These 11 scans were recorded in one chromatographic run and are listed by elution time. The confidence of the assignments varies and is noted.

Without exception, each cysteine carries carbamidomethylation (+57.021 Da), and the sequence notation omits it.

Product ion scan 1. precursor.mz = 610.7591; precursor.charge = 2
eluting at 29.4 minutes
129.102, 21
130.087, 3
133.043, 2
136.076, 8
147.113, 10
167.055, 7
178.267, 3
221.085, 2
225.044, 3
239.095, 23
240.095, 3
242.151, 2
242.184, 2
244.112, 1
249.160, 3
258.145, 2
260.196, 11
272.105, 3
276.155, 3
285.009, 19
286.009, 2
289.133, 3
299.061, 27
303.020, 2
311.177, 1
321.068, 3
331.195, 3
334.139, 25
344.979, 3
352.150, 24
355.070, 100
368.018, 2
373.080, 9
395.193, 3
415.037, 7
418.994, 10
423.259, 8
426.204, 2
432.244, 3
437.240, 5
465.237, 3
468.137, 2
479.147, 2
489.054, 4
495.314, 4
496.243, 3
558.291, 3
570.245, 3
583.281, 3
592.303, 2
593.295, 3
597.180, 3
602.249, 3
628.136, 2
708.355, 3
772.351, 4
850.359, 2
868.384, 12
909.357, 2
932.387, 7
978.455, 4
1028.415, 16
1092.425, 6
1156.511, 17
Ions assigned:
- y1-18, 129.102
- y1-17, 130.087
- imm. C(cam), 133.043
- y1, 147.113
- b2-17, 272.105
- b2, 289.133
- y3-64, 331.195
- y3, 395.193
- y4-64, 432.244
- y4, 496.243
- p-17^2, 602.249
- y6-64, 708.355
- y6, 772.351
- y7-64, 868.384
- b7-64, 909.357
- y7, 932.387
- y8-64, 1028.415
- y8, 1092.425
Proposed sequence: KCCFETM[Oxidation]TK (90%)
Source protein: Glutamine synthetase (g.12758, A0A1B6FKB6)

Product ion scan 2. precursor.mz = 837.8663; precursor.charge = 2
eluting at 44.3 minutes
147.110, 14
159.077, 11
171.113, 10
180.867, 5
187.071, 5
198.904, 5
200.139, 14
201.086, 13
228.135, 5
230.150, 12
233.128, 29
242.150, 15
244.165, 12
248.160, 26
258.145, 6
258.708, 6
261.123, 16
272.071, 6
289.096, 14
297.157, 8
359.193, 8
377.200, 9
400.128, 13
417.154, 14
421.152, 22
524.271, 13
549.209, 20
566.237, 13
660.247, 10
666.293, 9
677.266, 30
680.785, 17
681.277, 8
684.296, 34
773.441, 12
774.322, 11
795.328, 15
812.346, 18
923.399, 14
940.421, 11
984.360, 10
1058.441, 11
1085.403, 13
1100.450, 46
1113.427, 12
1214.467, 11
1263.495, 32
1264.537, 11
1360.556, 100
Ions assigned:
- y1, 147.110
- a2, 159.077
- b2, 187.071
- internal AK, 200.139
- y2-18, 230.150
- internal PY-28, 233.128
- y2, 248.160
- internal PY, 261.123
- internal CQ, 289.096
- b3-18, 297.157
- y3-18, 359.193
- y3, 377.200
- internal CQQ, 417.154
- internal PYC, 421.152
- y4, 524.271
- internal PYCQ, 549.209
- y5-18, 666.293
- internal PYCQQ, 677.266
- y10^2, 680.785
- y5, 684.296
- y6-17, 795.328
- y6, 812.346
- y7-17, 923.399
- y7, 940.421
- y8, 1100.450
- y9, 1263.495
- y10, 1360.556
Proposed sequence: DAKPYCQQCFETK (99%)
Source protein: LIM zinc-binding domain-containing protein (g.16566, A0A1B6FL25)

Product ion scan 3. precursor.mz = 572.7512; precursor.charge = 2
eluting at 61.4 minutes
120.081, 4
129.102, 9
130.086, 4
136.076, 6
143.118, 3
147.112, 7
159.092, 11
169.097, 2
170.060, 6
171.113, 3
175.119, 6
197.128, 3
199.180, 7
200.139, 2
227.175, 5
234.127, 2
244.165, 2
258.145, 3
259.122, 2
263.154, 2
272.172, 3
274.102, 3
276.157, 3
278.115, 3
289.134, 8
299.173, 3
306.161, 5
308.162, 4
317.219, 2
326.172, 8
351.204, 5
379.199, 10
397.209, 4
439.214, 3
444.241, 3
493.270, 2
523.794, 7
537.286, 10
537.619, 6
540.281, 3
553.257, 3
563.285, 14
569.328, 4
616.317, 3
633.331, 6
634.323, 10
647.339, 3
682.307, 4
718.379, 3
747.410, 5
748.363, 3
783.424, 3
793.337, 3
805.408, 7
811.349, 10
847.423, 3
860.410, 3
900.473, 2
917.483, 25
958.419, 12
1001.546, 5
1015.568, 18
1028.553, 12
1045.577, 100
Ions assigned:
- imm. F, 120.081
- y1-18, 129.102
- y1-17, 130.086
- imm. Y, 136.076
- y1, 147.112
- imm. W, 159.092
- y2-18, 258.145
- y2, 276.157
- a2, 306.161
- y5, 682.307
- y6-18, 793.337
- y6, 811.349
- y7, 958.419
Proposed sequence: WFEENYEK (99%)
Source protein: Sperm microtubule inner protein 1 C-terminal domain-containing protein (g.10723, A0A1B6GT02)

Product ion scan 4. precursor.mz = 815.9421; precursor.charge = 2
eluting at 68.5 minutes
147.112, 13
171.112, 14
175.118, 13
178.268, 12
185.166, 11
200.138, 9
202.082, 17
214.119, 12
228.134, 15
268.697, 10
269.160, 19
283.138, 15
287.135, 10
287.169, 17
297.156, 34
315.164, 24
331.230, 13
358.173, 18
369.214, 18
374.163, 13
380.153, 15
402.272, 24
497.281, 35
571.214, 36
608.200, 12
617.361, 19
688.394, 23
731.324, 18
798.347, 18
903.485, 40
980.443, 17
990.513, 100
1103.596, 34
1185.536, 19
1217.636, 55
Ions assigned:
- y1, 147.112
- internal NI-28, 200.138
- b3, 202.082
- internal VN, 214.119
- internal NI, 228.134
- internal SQA, 287.135
- a4, 287.169
- b4-18, 297.156
- b4, 315.164
- y3, 331.230
- internal ASQA, 358.173
- internal SSQA, 374.163
- y4, 402.272
- y6, 617.361
- y7, 688.394
- y9, 903.485
- y10, 990.513
- y11, 1103.596
- y12, 1217.636
Proposed sequence: GGSIVNISSQASQAALK (99%)
Source protein: Dicarbonyl/L-xylulose reductase (g.32874, A0A1B6EM10)

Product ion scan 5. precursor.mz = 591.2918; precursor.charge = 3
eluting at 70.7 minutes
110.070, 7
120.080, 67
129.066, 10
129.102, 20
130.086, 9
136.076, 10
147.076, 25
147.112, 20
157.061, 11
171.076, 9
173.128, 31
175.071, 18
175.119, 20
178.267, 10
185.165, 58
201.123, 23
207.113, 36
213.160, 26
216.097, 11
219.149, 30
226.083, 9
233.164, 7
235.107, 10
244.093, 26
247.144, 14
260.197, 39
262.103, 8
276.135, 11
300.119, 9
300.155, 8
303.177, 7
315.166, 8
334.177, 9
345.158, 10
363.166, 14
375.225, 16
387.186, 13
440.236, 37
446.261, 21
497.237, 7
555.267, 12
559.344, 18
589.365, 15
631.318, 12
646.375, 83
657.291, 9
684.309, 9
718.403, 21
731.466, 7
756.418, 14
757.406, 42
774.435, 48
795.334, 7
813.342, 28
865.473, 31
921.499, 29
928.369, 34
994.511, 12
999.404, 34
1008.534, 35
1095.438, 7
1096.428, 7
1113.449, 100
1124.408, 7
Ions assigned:
- imm. H, 110.070
- imm. F, 120.080
- y1, 175.119
- a2, 185.165
- b2, 213.160
- y2, 303.177
- internal SIN, 315.166
- internal FVS, 334.177
- y3, 440.236
- y4, 555.267
- y11^2, 657.291
- y5, 684.309
- b7-17, 756.418
- y6-18, 795.334
- y6, 813.342
- y7, 928.369
- y8, 999.404
- y9-18, 1095.438
- y9-17, 1096.428
- y9, 1113.449
Proposed sequence: VLFVSINADEEDHQR (99%)
Source protein: protein disulfide-isomerase (g.27570, A0A1B6G600)

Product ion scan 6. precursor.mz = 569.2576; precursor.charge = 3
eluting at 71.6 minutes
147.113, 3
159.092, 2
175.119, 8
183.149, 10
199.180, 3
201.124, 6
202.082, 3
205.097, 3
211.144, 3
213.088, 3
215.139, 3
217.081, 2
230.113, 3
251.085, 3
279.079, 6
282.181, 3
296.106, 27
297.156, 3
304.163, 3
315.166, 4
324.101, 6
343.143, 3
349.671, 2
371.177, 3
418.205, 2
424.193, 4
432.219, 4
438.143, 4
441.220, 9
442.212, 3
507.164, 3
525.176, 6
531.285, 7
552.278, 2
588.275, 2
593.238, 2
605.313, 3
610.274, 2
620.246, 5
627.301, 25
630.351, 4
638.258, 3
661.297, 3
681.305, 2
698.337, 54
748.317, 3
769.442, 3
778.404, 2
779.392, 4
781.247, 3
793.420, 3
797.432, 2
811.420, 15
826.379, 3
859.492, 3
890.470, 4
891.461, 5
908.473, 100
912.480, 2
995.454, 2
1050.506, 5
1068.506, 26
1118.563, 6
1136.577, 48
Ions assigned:
- imm. W, 159.092
- y1, 175.119
- internal PI-28, 183.149
- internal SL, 201.124
- internal NS, 202.082
- internal PI, 211.144
- internal PIA, 282.181
- a2, 296.106
- internal NSL-18, 297.156
- y2, 304.163
- internal NSL, 315.166
- b2, 324.101
- y5^2, 349.671
- internal LCP, 371.177
- y3-17, 424.193
- b3, 438.143
- y3, 441.220
- internal CPIA, 442.212
- b4-18, 507.164
- b4, 525.176
- y4-17, 610.274
- b5-18, 620.246
- y4, 627.301
- b5, 638.258
- y5-17, 681.305
- y5, 698.337
- y6, 811.420
- y7-18, 890.470
- y7, 908.473
- y8, 1068.506
Proposed sequence: CYNSLCPIAWHER (99%)
Source protein: Cytochrome c oxidase subunit (g.17823, A0A1B6GZV4)

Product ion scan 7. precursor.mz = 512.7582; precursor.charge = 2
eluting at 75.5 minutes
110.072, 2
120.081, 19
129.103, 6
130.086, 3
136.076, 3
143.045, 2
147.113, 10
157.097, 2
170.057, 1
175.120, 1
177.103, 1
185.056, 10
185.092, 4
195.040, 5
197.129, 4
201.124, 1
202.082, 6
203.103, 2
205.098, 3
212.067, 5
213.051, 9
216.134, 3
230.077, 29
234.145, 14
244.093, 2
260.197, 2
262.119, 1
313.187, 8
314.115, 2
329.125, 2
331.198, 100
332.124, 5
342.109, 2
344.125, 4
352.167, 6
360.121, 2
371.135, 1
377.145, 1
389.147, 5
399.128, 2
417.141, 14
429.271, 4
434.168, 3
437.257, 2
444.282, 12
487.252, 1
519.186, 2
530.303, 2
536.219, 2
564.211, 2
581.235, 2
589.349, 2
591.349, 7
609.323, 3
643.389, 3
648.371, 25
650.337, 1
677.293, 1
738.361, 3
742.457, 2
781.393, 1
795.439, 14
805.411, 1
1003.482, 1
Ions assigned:
- imm. F, 120.081
- y1-18, 129.103
- y1-17, 130.086
- y1, 147.113
- internal PS-28, 157.097
- internal FG-28, 177.103
- internal PS, 185.092
- a2, 202.082
- internal FG, 205.098
- b2-18, 212.067
- b2-17, 213.051
- y2-18, 216.134
- b2, 230.077
- y2, 234.145
- internal NF, 262.119
- y3-18, 313.187
- y3, 331.198
- internal FGF, 352.167
- b3-17, 360.121
- b3, 377.145
- b4-17, 417.141
- b4, 434.168
- y4, 444.282
- b5-17, 564.211
- b5, 581.235
- y5, 591.349
- y6, 648.371
- b6-17, 677.293
- y7, 795.439
Proposed sequence: DNFGFIPSK (99%)
Source protein: Mitochondrial dicarboxylate carrier (g.39000, A0A1B6FSR3)

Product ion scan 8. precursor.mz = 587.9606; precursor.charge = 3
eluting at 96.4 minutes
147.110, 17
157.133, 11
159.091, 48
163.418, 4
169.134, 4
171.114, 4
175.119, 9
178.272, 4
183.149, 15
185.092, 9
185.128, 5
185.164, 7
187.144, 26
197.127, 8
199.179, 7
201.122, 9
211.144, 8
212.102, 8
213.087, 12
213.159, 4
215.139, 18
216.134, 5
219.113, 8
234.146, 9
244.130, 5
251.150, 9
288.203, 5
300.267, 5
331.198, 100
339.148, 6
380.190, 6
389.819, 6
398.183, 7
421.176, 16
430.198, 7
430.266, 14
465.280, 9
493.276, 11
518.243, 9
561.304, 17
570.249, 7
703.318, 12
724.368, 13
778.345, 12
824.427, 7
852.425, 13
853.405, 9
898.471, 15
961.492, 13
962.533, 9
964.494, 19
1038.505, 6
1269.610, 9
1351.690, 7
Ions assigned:
- y1, 147.110
- imm. W, 159.091
- internal VP-28, 169.134
- internal PS, 185.092
- internal VP, 197.127
- internal PD, 213.087
- a2, 215.139
- y2-18, 216.134
- y2, 234.146
- internal IH, 251.150
- y3, 331.198
- internal EIH, 380.190
- y4, 430.266
- a4, 465.280
- b4, 493.276
- y5, 561.304
- y6, 724.368
- a7, 824.427
- b7, 852.425
- b8, 1038.505
- y10, 1269.610
Proposed sequence: LEIHPDFWYMVPSK (99%)
Source protein: Peptidase S1 domain-containing protein (g.13647, A0A1B6EV87)

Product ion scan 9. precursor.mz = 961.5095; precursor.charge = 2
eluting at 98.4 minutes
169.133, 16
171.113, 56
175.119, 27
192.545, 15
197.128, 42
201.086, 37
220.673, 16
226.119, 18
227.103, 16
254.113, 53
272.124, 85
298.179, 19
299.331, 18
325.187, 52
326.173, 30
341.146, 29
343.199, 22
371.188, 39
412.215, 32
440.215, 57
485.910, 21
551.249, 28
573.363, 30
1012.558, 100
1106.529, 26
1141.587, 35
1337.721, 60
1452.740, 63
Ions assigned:
- internal PV-28, 169.133
- internal AV, 171.113
- internal PV, 197.128
- b2, 201.086
- b3-18, 254.113
- b3, 272.124
- internal PEN, 341.146
- b4, 371.188
- y5, 573.363
- y9, 1012.558
- y10, 1141.587
- y12, 1337.721
- y13, 1452.740
Proposed sequence: EAAVVDPVEPENVLAELK (90%)

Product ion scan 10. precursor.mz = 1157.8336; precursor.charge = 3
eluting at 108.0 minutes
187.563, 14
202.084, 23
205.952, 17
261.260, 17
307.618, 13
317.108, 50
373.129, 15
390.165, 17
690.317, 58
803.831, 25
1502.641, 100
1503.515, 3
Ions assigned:
- b2, 202.084
- b3, 317.108
- internal PYE, 390.165
- y6, 690.317
- y13, 1502.641
Proposed sequence: SNDIYFCFPYEVGVMFPNEDKNDGENQSR (60%)

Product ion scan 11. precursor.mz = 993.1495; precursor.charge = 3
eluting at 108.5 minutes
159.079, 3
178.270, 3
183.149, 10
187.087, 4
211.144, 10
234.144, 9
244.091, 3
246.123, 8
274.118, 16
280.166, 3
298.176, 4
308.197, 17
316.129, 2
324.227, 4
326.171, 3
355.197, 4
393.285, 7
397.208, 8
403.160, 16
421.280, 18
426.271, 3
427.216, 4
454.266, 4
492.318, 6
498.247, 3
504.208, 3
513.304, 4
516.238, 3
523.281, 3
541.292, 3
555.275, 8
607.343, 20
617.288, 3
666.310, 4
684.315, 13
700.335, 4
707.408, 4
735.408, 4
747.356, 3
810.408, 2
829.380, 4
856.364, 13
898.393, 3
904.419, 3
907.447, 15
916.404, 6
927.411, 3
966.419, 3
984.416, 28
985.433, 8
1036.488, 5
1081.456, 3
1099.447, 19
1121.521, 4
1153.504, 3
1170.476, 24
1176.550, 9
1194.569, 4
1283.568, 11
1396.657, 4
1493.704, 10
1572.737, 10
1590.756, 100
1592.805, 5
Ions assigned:
- internal PI-28, 183.149
- internal PI, 211.144
- y2, 234.144
- internal ADG, 244.091
- a2, 246.123
- b2, 274.118
- internal SPI-18, 280.166
- internal SPI, 298.176
- internal PPL, 308.197
- internal WE, 316.129
- internal PLL, 324.227
- internal PISG, 355.197
- y3, 397.208
- b3, 403.160
- internal PPLL, 421.280
- internal ESPI, 427.216
- internal PISGV, 454.266
- internal PPLLA, 492.318
- y4, 498.247
- b4, 516.238
- y5, 555.275
- internal PPLLAD, 607.343
- b5, 617.288
- y6-18, 666.310
- y6, 684.315
- b6-18, 700.335
- y15^2, 747.356
- b7-18, 829.380
- y8, 856.364
- b8-18, 916.404
- y9, 927.411
- y10-18, 966.419
- y10, 984.416
- y11, 1099.447
- y12, 1170.476
- y13, 1283.568
- y14, 1396.657
- y15, 1493.704
- y16-18, 1572.737
- y16, 1590.756
Proposed sequence: SWELTTESPISGVPPLLADGAGDEGTYSK (99%)
Source protein: GH18 domain-containing protein (g.25227, A0A1B6G5U0)

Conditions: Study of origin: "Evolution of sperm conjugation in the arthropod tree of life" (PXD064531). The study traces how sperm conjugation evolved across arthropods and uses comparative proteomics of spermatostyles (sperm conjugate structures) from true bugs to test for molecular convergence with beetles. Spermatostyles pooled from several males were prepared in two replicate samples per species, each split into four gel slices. Sample details: organism: Cuerna striata; material: spermatostyles (pooled from several males); extract: SDS-PAGE gel slice, in-gel tryptic digest; fraction: gel slice 3. The peptides result from digestion with trypsin. Instrument used: Orbitrap Fusion Lumos.